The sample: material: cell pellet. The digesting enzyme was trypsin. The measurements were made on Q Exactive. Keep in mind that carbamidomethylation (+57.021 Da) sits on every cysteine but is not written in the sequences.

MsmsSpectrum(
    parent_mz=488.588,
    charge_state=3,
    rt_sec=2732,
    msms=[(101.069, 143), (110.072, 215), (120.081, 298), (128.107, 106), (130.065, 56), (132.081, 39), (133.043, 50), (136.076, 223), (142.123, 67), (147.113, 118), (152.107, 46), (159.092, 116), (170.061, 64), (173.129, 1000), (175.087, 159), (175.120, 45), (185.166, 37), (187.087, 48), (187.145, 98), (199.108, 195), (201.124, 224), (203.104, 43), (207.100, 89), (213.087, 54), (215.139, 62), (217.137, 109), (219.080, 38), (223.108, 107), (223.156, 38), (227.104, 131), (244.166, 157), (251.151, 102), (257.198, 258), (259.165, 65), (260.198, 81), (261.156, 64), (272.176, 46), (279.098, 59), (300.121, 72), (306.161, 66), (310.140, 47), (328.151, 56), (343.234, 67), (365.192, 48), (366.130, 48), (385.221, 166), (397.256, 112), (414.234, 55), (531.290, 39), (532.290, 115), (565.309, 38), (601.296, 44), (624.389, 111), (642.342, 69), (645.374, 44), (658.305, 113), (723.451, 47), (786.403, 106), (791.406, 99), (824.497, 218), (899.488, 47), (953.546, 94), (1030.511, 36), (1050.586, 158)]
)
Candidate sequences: {"RIDFLCQEINR": "90%"}
Molecular formula: C62H102N20O19S
Calculated monoisotopic mass: 1462.7351 Da
Explained intensity: 11%
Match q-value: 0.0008
Protein: TIGR00255 family protein (HMPREF9195_01108, A0AA87TF29)
Residues the ladder does not order: R1-D3, C6-Q7, E8-N10
Identified fragments: 120.081 F immonium, 385.221 b3, 532.290 b4, 133.043 C(cam) immonium, 175.120 y1, 645.374 b5, 531.290 y4
Apparently also in the isolation window: TVLTPETVNLHLK, charge 3, m/z 488.95; its peaks: 147.113 y1, 201.124 b2, 260.198 y2, 397.256 y3, 624.389 y5, 723.451 y6, 824.497 y7, 953.546 y8